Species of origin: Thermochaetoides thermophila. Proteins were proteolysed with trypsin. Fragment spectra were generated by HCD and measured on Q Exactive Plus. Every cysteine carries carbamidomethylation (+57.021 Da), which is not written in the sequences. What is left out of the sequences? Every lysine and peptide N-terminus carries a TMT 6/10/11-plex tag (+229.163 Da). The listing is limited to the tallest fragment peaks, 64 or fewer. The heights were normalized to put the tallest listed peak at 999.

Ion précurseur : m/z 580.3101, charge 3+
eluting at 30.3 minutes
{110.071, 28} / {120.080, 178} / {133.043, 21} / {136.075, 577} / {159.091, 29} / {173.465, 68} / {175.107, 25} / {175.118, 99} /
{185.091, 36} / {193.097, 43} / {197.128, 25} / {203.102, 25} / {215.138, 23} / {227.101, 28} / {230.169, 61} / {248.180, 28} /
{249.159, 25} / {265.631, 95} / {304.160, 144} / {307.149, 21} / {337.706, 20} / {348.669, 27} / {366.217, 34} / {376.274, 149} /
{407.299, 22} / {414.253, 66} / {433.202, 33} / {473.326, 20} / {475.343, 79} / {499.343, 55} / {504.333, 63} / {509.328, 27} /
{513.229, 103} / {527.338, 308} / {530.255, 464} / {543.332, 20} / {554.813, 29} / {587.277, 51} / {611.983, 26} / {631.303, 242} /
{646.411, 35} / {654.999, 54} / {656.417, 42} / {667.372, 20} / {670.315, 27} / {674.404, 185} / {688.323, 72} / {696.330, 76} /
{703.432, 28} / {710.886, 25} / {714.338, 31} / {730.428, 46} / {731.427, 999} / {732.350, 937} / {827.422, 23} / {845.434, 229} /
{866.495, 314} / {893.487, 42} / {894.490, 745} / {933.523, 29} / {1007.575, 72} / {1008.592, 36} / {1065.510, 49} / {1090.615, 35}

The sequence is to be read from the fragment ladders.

The precursor appears at m/z 580.3101 with charge 3+; its neutral mass is 1737.908 Da.

The y series goes from the C-terminus, and its starting value is water plus a proton (19.018):
y1 175.118: +156.100 = R
y2 304.160: +129.042 = E
y3 433.202: +129.042 = E
y4 530.255: +97.053 = P
y5 631.303: +101.048 = T
y6 732.350: +101.047 = T
y7 845.434: +113.084 = L/I
y9 1065.510: +220.076 = tentatively G + Y, order unknown
What is left from the last y ion to MH+: 673.41 = an open gap

b ladder as read from the N-terminus, with a proton (1.007) as the base:
b2 414.253: +413.246 = tentatively P + S, after taking off the terminal +229.16, order unknown
b3 527.338: +113.085 = L/I
b4 674.404: +147.066 = F
b5 731.427: +57.023 = G
b6 894.490: +163.063 = Y
b7 1007.575: +113.085 = L/I

These singly charged ions give only part of the sequence: {413.246}LFGYLTTPEER. Each L may be isoleucine.

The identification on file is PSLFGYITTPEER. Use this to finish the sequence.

Gap 413.246 -> [+229.1629]-PS (413.248)
Whole peptide: calculated 1737.914 Da, measured 1737.908.

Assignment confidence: 0.99
Explained peaks: {"120.080": "immonium F", "136.075": "immonium Y", "175.107": "int. TT-CO", "175.118": "y1", "185.091": "int. TT-H2O", "197.128": "int. IT-H2O", "203.102": "int. TT", "215.138": "int. IT", "227.101": "int. PE", "230.169": "intact tag", "265.631": "y4²⁺", "304.160": "y2", "307.149": "y5-H2O²⁺", "414.253": "b2", "433.202": "y3", "499.343": "a3", "509.328": "b3-H2O", "513.229": "y4-NH3", "527.338": "b3", "530.255": "y4", "631.303": "y5", "646.411": "a4", "674.404": "b4", "703.432": "a5", "714.338": "y6-H2O", "731.427": "b5", "732.350": "y6", "827.422": "y7-H2O", "845.434": "y7", "866.495": "a6", "894.490": "b6", "1007.575": "b7", "1065.510": "y9", "1090.615": "b8-H2O"}